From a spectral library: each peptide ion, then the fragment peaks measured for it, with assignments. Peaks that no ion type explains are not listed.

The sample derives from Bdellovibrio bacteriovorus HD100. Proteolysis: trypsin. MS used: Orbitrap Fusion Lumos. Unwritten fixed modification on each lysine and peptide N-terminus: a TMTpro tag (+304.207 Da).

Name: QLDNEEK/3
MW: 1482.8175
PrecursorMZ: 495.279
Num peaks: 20
226.164 5 y1(2+)
229.118 4 int(LD)
230.077 4 int(DN)
281.680 5 y2-H2O(2+)
305.214 22 tag ion
405.279 10 a1
433.272 100 b1
451.319 89 y1
518.361 6 a2
529.330 8 b2-NH3
546.356 26 b2
562.350 15 y2-H2O
580.361 40 y2
644.359 3 b3-NH3
661.383 37 b3
691.394 6 y3-H2O
709.404 7 y3
775.425 19 b4
887.442 3 b5-NH3
904.468 4 b5
Confidence: almost certain, 99%

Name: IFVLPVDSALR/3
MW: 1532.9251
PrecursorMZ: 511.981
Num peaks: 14
120.081 26 imm F
175.119 25 y1
305.215 14 tag ion
379.214 17 y7(2+)
390.304 12 a1
418.298 50 b1
446.272 48 y4
561.298 38 y5
565.367 100 b2
660.366 25 y6
664.435 79 b3
739.413 7 y7-H2O
757.419 99 y7
777.520 19 b4
Confidence: almost certain, 99%

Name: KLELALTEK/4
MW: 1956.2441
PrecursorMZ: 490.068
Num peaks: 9
305.214 16 tag ion
369.262 12 b1(2+)
425.805 20 b2(2+)
451.319 47 y1
546.866 85 b4(2+)
580.360 30 y2
582.386 100 b5(2+)
638.929 15 b6(2+)
794.496 6 y4
Confidence: almost certain, 99%

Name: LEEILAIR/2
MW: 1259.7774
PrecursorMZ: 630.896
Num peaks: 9
175.119 65 y1
271.176 28 y2-NH3
305.216 28 tag ion
359.242 30 y3
585.407 33 y5
676.385 45 b3
789.466 100 b4
843.499 34 y7
973.590 35 b6
Confidence: almost certain, 98%